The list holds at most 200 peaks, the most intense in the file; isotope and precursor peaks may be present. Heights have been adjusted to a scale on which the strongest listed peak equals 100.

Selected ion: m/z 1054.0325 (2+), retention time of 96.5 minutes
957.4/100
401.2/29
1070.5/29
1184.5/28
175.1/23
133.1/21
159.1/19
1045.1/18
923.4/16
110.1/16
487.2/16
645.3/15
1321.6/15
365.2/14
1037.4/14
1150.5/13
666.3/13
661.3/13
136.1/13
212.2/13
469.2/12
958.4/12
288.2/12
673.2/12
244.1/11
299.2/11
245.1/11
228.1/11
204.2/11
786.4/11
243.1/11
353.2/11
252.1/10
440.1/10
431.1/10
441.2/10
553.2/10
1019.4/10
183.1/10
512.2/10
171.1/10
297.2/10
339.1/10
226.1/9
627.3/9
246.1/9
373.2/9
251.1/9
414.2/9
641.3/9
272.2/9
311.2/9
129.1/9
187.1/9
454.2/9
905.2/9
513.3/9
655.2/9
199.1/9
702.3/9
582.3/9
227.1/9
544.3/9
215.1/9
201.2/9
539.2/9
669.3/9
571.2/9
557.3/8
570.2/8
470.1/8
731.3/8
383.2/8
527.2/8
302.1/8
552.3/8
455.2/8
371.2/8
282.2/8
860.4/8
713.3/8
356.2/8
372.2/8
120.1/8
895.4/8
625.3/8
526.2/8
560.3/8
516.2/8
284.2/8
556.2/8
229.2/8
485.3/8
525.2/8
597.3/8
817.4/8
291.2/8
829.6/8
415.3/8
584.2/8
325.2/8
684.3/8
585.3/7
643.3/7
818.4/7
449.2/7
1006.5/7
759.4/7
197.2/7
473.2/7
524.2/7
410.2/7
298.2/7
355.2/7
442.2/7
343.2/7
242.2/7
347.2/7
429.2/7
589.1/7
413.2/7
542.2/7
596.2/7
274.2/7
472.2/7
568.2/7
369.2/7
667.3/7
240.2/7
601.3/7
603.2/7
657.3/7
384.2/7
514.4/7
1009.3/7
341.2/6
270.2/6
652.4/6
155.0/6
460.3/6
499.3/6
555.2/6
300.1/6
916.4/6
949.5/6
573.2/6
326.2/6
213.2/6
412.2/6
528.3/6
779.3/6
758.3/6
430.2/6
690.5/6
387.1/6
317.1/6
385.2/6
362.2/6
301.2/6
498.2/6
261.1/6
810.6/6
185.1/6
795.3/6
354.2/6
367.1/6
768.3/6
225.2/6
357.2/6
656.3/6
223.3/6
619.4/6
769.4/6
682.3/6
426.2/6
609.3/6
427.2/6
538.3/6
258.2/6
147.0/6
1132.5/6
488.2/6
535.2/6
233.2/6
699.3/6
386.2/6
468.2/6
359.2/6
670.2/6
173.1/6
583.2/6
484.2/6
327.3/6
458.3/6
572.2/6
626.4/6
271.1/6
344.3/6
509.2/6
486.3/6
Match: ELEDWLHNLPGTSVDILR (0.90)
Formula: C94H147N25O30
Calculated mass: 2106.0746 Da
Bonds covered: 13 of 17
Observed mass: 2106.050 Da
Fragment assignments: 175.1 = y1; 288.2 = y2; 401.2 = y3; 516.2 = y4; 702.3 = y6; 860.4 = y8; 957.4 = y9; 1070.5 = y10; 1184.5 = y11; 1321.6 = y12; 661.3 = y12 2+; 243.1 = b2; 487.2 = b4; 673.2 = b5; 923.4 = b7; 1037.4 = b8; 1150.5 = b9; 383.2 = y3-H2O; 499.3 = y4-NH3; 597.3 = y5-H2O; 684.3 = y6-H2O; 469.2 = b4-H2O; 655.2 = b5-H2O; 768.3 = b6-H2O; 1019.4 = b8-H2O; 1132.5 = b9-H2O; 215.1 = a2; 645.3 = a5; 758.3 = a6; 895.4 = a7; 786.4 = b6 or y7-NH3; 1045.1 = precursor-H2O 2+; 110.1 = immonium H; 159.1 = immonium W; 488.2 = b4 M+1; 958.4 = y9 M+1

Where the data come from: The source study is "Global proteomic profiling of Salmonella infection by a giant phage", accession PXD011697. Derived from Salmonella phage SPN3US. Conditions of this sample: material: cells; medium: M9CA medium with glucose. Protease used: trypsin. Instrument of acquisition: Orbitrap Fusion Lumos. Expect fragment mass errors of up to 0.5 m/z.